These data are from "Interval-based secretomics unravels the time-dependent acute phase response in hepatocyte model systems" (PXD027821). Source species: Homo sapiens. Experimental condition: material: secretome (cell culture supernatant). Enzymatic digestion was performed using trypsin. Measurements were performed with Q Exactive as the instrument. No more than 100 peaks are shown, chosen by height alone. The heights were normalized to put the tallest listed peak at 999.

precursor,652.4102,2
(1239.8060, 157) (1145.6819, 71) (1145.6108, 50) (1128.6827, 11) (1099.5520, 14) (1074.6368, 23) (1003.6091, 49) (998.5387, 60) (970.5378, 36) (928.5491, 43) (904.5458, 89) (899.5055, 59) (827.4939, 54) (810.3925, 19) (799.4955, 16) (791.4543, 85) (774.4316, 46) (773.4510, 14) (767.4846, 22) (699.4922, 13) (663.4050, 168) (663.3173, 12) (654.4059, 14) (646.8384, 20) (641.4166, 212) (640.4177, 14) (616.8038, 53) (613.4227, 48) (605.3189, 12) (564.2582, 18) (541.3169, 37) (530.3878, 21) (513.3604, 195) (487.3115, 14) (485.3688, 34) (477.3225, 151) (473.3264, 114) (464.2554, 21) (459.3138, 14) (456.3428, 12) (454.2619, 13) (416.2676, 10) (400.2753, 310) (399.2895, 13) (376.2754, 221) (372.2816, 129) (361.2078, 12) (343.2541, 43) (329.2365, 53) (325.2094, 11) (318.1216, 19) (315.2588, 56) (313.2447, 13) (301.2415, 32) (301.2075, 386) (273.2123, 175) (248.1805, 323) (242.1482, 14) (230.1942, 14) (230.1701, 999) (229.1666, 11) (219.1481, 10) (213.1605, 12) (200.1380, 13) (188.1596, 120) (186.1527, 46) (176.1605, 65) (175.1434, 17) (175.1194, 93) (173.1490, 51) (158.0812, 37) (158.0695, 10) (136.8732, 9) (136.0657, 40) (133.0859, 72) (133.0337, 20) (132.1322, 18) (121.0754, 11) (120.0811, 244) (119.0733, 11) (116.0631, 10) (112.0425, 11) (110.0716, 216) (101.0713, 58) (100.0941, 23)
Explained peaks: y1+ +K[TMT6plex] (376.2754), y2+ +T (477.3225), y3+ +W (663.4050), y4+ +Q (791.4543), y5+ +L (904.5458), y6+ +V (1003.6091), b1+ +[TMT6plex]-A (301.2075), b2+ +V (400.2753), b3+ +L (513.3604), b4+ +Q (641.4166), b5+ +W (827.4939), b6+ +T (928.5491), y2-H2O+ (459.3138), y4-H2O+ (773.4510), y4-NH3+ (774.4316), a1+ (273.2123), a2+ (372.2816), a3+ (485.3688), a4+ (613.4227), imm. Q (101.0713), whole tag (230.1701)
Suggested sequence: [TMT6plex]-AVLQWTK[TMT6plex] (firm)
Elemental formula: C56[13C]8H104N12[15N]2O14; Calculated mass: 1302.8066 Da; Share of listed intensity explained: 56%; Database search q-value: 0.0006; Taxon: Homo sapiens; Measured neutral mass: 1302.806 Da; Order not shown by the fragments: none